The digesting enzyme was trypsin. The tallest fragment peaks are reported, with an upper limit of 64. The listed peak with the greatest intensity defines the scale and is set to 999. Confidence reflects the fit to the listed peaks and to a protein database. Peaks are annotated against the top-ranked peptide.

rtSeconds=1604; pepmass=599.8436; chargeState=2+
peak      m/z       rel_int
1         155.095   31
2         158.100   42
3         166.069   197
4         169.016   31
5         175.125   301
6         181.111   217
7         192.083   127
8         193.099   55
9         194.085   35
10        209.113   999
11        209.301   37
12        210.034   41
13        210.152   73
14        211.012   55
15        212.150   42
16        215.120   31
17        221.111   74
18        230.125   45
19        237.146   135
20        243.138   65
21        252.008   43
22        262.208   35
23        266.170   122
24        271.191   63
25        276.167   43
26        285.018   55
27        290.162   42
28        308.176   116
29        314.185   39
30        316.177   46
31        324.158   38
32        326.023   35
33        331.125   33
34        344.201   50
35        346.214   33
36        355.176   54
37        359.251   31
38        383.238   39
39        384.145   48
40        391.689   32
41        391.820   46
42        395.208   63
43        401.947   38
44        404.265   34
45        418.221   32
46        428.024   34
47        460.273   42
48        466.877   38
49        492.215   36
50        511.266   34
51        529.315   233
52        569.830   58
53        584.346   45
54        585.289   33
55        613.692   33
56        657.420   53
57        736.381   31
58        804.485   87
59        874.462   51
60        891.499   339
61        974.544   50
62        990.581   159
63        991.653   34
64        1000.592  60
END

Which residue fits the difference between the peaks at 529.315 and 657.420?
Peak-to-peak difference 128.105; matches lysine (K), residue mass 128.095.

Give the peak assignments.
| m/z | ion |
|---|---|
| 891.499 | y8 |
| 175.125 | y1 |
| 529.315 | y5 |
| 181.111 | a2 |
| 990.581 | y9 |
| 308.176 | b3 |
| 804.485 | y7 |
| 395.208 | b4 |
| 657.420 | y6 |
| 290.162 | b3-H2O |

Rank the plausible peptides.
AHVSFKPSVAR - 0.99

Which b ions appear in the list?
b3 and b4.

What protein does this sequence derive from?
Inter-alpha-trypsin inhibitor heavy chain 2 (ITIH2, A0A8C0LRI0), residues 247 to 257 (not unique: other genes encoding it, 2).

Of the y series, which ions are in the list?
y1, y5, y6, y7, y8 and y9.

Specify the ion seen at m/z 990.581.
That's y9 at m/z 990.581, in other words the last 9 residues (VSFKPSVAR), charge 1+.